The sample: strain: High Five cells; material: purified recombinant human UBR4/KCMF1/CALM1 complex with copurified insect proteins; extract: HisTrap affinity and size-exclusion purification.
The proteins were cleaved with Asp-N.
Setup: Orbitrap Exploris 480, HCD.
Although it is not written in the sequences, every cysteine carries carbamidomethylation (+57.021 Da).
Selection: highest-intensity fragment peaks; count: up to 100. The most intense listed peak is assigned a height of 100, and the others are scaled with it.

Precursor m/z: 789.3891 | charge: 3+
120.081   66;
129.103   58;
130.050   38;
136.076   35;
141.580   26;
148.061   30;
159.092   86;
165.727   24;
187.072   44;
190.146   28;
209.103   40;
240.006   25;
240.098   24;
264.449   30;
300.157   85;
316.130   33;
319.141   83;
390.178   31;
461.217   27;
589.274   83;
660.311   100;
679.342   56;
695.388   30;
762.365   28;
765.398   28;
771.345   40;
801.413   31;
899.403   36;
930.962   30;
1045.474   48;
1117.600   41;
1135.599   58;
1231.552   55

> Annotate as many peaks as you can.
y2 +HY 319.141, y3 +A 390.178, y4 +A 461.217, y6 +GA 589.274, y7 +A 660.311, y10 +EQQ 1045.474, y11 +W 1231.552, b2 +DA 187.072, b3 +L 300.157, b6 +LHE 679.342, y8-NH3 771.345, y9-NH3 899.403, b10-H2O 1117.600, int AH 209.103, int WE 316.130, Y immonium 136.076, W immonium 159.092

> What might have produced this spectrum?
DALLHEKQTVWEQQAGAAAHY
Est. probability: 99%
Next best: none

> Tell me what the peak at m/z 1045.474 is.
That peak, m/z 1045.474, is y10: the last 10 residues (EQQAGAAAHY), charge 1+.

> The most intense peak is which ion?
Assignment for m/z 660.311: y7, i.e. the last 7 residues (AGAAAHY), charge 1+.